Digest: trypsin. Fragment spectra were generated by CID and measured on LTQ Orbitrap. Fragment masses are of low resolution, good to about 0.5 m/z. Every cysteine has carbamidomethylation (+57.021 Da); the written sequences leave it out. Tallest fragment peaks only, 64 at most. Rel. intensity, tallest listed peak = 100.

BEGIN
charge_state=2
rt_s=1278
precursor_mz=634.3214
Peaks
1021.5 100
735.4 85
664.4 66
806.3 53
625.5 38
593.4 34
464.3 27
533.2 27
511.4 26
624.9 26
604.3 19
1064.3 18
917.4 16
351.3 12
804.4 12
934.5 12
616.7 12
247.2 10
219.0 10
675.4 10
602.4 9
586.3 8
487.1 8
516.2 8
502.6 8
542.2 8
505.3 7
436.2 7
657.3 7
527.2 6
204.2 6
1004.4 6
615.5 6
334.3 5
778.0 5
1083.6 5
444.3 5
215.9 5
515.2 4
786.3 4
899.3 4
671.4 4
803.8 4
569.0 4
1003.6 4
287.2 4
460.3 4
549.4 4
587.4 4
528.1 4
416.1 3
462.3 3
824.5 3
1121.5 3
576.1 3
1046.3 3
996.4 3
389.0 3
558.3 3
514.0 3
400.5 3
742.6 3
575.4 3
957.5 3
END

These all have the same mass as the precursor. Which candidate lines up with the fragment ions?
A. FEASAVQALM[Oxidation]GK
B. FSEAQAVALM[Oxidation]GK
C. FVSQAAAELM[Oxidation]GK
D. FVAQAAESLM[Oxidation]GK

Choice C, FVSQAAAELM[Oxidation]GK. Matched ions (b and y): 8 for A, 7 for B, 20 for C and 10 for D.

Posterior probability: 0.99
Fragment matches:
204.2 y2
219.0 a2
247.2 b2
334.3 b3
351.3 y3
444.3 b4-H2O
462.3 b4
464.3 y4
505.3 a5
511.4 y10++
515.2 b5-H2O
516.2 b5-NH3
533.2 b5
575.4 y5-H2O
586.3 b6-H2O
593.4 y5
604.3 b6
625.5 p-H2O++
657.3 b7-H2O
664.4 y6
675.4 b7
735.4 y7
786.3 b8-H2O
804.4 b8
806.3 y8
917.4 b9 or y9-NH3
934.5 y9
1004.4 y10-NH3
1021.5 y10
1121.5 b11